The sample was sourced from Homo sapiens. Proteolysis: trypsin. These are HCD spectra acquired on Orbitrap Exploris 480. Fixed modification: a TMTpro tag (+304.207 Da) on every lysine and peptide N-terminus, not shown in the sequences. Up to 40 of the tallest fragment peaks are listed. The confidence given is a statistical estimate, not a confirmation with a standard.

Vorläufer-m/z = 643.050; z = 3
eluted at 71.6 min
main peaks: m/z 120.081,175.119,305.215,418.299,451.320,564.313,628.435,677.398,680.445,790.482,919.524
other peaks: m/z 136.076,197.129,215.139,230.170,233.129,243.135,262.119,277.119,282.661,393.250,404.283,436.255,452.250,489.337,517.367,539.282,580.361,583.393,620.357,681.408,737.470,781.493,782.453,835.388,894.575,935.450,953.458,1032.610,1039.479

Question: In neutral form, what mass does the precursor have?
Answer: Result 1926.128 Da; calc: (m/z − 1.00728) × 3.

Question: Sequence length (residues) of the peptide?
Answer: Its length is 11 residues.

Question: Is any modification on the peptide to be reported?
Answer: No reportable modification.

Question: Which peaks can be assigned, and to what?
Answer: intact tag 305.215, b1 436.255, y1 451.320, b2 564.313, y2 580.361, b3 677.398, y3 681.408, y4 782.453, b4 790.482, b5 919.524, b6 1032.610

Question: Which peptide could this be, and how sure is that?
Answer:
1. MQLLEIITTEK	very strong, 99%

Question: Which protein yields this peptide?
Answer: Trifunctional enzyme subunit alpha, mitochondrial (HADHA, P40939), residues 506 to 516.

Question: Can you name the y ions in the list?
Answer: y1, y2, y3 and y4.